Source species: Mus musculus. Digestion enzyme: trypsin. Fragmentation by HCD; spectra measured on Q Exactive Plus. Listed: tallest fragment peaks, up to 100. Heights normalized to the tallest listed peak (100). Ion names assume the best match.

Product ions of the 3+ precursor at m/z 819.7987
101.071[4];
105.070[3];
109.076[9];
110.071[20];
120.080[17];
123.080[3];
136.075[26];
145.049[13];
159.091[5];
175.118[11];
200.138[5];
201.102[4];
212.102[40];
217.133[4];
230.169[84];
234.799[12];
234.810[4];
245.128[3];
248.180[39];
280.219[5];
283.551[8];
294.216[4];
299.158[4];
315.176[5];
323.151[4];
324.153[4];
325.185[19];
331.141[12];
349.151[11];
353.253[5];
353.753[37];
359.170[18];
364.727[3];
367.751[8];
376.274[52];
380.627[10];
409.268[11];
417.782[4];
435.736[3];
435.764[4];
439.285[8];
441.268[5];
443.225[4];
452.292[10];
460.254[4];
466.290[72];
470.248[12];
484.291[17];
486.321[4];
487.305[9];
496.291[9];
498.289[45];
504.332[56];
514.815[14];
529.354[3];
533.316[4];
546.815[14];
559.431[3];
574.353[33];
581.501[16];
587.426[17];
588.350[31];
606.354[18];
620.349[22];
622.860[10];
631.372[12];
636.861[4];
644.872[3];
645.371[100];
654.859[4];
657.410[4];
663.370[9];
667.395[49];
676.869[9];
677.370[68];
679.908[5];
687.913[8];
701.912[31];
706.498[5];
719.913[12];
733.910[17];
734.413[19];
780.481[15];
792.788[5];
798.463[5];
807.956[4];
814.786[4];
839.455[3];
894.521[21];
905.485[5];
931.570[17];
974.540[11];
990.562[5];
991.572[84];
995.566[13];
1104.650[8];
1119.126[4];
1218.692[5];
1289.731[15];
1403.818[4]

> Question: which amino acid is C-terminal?
The residue is lysine (K).

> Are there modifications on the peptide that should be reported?
Yes, the peptide carries a TMT 6/10/11-plex tag on the N-terminus, a TMT 6/10/11-plex tag on K1, oxidation on M3 and a TMT 6/10/11-plex tag on K14.

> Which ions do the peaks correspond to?
376.27	y1+ +K[+229.1629]
504.33	y2+ +Q
667.40	y3+ +Y
780.48	y4+ +L
894.52	y5+ +N
991.57	y6+ +P
496.29	y6++
1104.65	y7+ +L
1218.69	y8+ +N
587.43	b1+ +[+229.1629]-K[+229.1629]
294.22	b1++
367.75	b2++ +F
441.27	b3++ +M[+15.9949]
995.57	b4+ +N
498.29	b4++
546.82	b5++ +P
620.35	b6++ +F
677.37	b7++ +N
733.91	b8++ +L
839.46	b10++ +PN
486.32	y2-H2O+
487.31	y2-NH3+
974.54	y6-NH3+
931.57	b4-CH4SO+
1289.73	b7-CH4SO+
559.43	a1+
706.50	a2+
798.46	p-CH4SO+++
325.19	internal-NLP
359.17	internal-NPF
101.07	Imm-Q
120.08	Imm-F
136.08	Imm-Y
230.17	cleaved tag
734.41	b8++ M+1

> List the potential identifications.
  [+229.1629]-K[+229.1629]FM[+15.9949]NPFNLPNLYQK[+229.1629]	0.99